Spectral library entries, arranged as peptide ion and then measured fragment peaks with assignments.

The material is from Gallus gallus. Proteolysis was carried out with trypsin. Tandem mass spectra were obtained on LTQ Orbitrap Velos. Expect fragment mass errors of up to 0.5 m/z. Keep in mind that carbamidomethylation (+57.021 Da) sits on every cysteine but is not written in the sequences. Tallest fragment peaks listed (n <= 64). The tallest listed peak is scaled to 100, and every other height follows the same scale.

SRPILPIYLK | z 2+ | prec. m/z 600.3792
(1071.76,10);
(1054.77,35) (b9+i);
(1053.80,64) (b9);
(1026.75,10);
(1025.72,12) (a9);
(957.75,29) (y8+i);
(956.79,58) (y8);
(941.65,43) (b8+i);
(940.66,98) (b8);
(913.71,4);
(912.67,12) (a8);
(843.66,4);
(778.60,34) (b7+i);
(777.59,100) (b7);
(770.94,5);
(762.25,8);
(750.65,8);
(749.63,17) (a7);
(747.70,6);
(746.57,8) (y6);
(731.63,3);
(730.58,5);
(697.69,3);
(664.45,4) (b6);
(634.67,11) (y5+i);
(633.49,34) (y5);
(574.14,4);
(571.17,4);
(568.49,16) (b5+i);
(567.46,56) (b5);
(563.18,4);
(557.10,4) (y9(2+));
(550.30,3);
(540.58,4);
(539.44,9) (a5);
(527.63,12) (b9(2+));
(513.34,3);
(495.78,3);
(488.32,3);
(487.30,6);
(479.10,12) (y8(2+));
(470.97,43) (b8(2+));
(459.41,4);
(457.58,3);
(456.82,7);
(454.46,7) (b4);
(426.46,6) (a4);
(424.51,6) (y3+i);
(423.33,28) (y3);
(414.37,4);
(389.56,9) (b7(2+));
(375.35,4);
(374.25,7);
(332.78,14) (b6(2+));
(324.29,4) (b3-NH3);
(261.29,3);
(260.20,18) (y2);
(249.30,6);
(244.14,20) (b2);
(242.20,4) (y2-H2O);
(227.07,25) (b2-NH3);
(211.26,4);
(209.08,4);
(183.23,5)
Confidence: 0.99